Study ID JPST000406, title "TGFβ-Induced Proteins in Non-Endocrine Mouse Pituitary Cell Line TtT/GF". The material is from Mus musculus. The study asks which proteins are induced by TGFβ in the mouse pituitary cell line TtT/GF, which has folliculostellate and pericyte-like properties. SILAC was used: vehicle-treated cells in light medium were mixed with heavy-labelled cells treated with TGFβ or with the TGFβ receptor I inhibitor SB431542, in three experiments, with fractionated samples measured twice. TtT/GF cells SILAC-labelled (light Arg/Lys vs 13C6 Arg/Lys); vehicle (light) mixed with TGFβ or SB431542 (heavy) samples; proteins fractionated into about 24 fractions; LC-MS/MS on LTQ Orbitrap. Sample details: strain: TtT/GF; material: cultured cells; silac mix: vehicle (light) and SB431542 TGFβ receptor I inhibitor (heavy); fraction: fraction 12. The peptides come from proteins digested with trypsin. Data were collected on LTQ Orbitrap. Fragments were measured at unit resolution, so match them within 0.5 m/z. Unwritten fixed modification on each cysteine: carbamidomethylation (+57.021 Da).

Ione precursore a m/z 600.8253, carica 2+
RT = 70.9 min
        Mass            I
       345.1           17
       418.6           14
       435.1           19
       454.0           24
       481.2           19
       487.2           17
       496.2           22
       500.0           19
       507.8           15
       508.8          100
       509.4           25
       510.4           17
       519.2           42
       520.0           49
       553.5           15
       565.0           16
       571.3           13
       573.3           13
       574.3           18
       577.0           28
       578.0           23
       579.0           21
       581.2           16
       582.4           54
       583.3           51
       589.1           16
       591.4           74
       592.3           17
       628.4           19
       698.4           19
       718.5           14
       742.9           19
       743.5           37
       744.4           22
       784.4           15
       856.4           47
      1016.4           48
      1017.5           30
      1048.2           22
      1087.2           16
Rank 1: IACLDFSLQK[Label:13C(6)]
How sure: secure, 99%
Theoretical neutral mass: 1199.6316 Da; Mass error: +3.7 ppm; Neutral mass: 1199.636 Da
Fragment annotation: 508.8 (y8++), 591.4 (parent-H2O++), 1016.4 (y8), 856.4 (y7), 743.5 (y6), 1017.5 (y8 isotope), 744.4 (y6 isotope), 481.2 (y4), 628.4 (y5), 345.1 (b3), 573.3 (b5)